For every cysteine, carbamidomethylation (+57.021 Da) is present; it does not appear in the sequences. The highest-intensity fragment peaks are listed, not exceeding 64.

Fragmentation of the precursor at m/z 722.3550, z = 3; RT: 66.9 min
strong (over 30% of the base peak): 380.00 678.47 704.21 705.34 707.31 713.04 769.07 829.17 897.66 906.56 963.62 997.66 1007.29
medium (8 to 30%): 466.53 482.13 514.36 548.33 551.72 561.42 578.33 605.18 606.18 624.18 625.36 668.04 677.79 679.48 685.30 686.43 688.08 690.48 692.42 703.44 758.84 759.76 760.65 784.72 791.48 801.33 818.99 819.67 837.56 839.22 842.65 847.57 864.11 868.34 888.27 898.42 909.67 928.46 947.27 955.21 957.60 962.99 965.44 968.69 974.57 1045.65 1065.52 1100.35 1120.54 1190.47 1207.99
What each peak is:
  482.13 y4
  829.17 y7
  1120.54 y9
  868.34 y15(2+)
  968.69 y17(2+)
  769.07 b14(2+)
  906.56 b16(2+)
  963.62 b17(2+)
  1007.29 b18(2+)
  514.36 b10-H2O(2+)
Ranked matches:
1) QTTVSNSQQAYQEAFEISK[+6.0201] 80%
Neutral mass: 2164.043 Da

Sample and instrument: Origin (species): Mus musculus. Experimental condition: strain: TtT/GF; material: cultured cells; silac mix: vehicle (light) and SB431542 TGFβ receptor I inhibitor (heavy); fraction: fraction 5. Digest: trypsin. MS used: LTQ Orbitrap. Expect fragment mass errors of up to 0.5 m/z.